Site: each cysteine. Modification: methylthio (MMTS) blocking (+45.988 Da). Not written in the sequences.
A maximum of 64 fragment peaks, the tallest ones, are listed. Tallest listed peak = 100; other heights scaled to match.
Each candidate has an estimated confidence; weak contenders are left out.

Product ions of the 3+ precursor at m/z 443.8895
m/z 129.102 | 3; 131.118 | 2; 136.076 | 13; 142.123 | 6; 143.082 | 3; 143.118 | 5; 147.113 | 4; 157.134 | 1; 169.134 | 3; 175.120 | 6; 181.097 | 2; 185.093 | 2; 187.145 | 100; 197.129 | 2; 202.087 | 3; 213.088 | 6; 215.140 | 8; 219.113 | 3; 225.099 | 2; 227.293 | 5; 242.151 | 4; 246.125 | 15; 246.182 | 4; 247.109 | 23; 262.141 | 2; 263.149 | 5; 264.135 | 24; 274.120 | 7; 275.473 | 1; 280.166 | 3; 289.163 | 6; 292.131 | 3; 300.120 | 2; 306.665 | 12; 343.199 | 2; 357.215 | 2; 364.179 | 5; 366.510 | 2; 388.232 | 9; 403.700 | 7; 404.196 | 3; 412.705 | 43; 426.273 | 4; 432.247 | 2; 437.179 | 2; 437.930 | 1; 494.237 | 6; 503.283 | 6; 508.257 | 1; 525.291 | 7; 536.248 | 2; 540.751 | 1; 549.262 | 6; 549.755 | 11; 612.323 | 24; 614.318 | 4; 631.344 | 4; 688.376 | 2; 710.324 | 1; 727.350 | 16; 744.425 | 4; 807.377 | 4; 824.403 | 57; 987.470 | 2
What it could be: {"TIQYPDSHVNR": "99%"}
Theoretical neutral mass: 1328.6473 Da
Mass error: -0.5 ppm
Share of listed intensity explained: 75%
Bond coverage: 9 of 10
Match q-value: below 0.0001
Protein: Target of rapamycin complex subunit LST8-1 (LST8-1, Q9LV27)
Position in protein: 30-40
Taxon: Arabidopsis thaliana
Residues the ladder does not order: T1-I2
Peak annotations:
m/z 129.102 | 3 (?); 131.118 | 2 (?); 136.076 | 13 (Imm-Y); 142.123 | 6 (?); 143.082 | 3 (?); 143.118 | 5 (?); 147.113 | 4 (?); 157.134 | 1 (?); 169.134 | 3 (?); 175.120 | 6 (y1); 181.097 | 2 (?); 185.093 | 2 (internal-PD-CO); 187.145 | 100 (a2); 197.129 | 2 (b2-H2O); 202.087 | 3 (?); 213.088 | 6 (internal-PD); 215.140 | 8 (b2); 219.113 | 3 (?); 225.099 | 2 (internal-SH); 227.293 | 5 (?); 242.151 | 4 (internal-IQ); 246.125 | 15 (?); 246.182 | 4 (?); 247.109 | 23 (?); 262.141 | 2 (?); 263.149 | 5 (y4 2+); 264.135 | 24 (internal-QY-CO); 274.120 | 7 (?); 275.473 | 1 (?); 280.166 | 3 (?); 289.163 | 6 (y2); 292.131 | 3 (internal-QY); 300.120 | 2 (internal-PDS); 306.665 | 12 (y5 2+); 343.199 | 2 (b3); 357.215 | 2 (?); 364.179 | 5 (y6 2+); 366.510 | 2 (?); 388.232 | 9 (y3); 403.700 | 7 (y7-H2O 2+); 404.196 | 3 (y7-NH3 2+); 412.705 | 43 (y7 2+); 426.273 | 4 (?); 432.247 | 2 (?); 437.179 | 2 (internal-PDSH); 437.930 | 1 (?); 494.237 | 6 (y8 2+); 503.283 | 6 (?); 508.257 | 1 (?); 525.291 | 7 (y4); 536.248 | 2 (internal-PDSHV); 540.751 | 1 (?); 549.262 | 6 (y9-H2O 2+); 549.755 | 11 (y9-NH3 2+); 612.323 | 24 (y5); 614.318 | 4 (?); 631.344 | 4 (?); 688.376 | 2 (?); 710.324 | 1 (y6-NH3); 727.350 | 16 (y6); 744.425 | 4 (?); 807.377 | 4 (y7-NH3); 824.403 | 57 (y7); 987.470 | 2 (y8)

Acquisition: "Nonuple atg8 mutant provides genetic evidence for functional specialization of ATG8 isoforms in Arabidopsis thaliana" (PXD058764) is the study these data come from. The specimen is from Arabidopsis thaliana. Conditions of this sample: strain: Col-0; material: seedlings, 7-day-old; extract: streptavidin pull-down of biotinylated proteins, on-bead trypsin digest. Proteins were subjected to digestion with trypsin. For these measurements the instrument was Orbitrap Exploris 480 and fragmentation was done by HCD.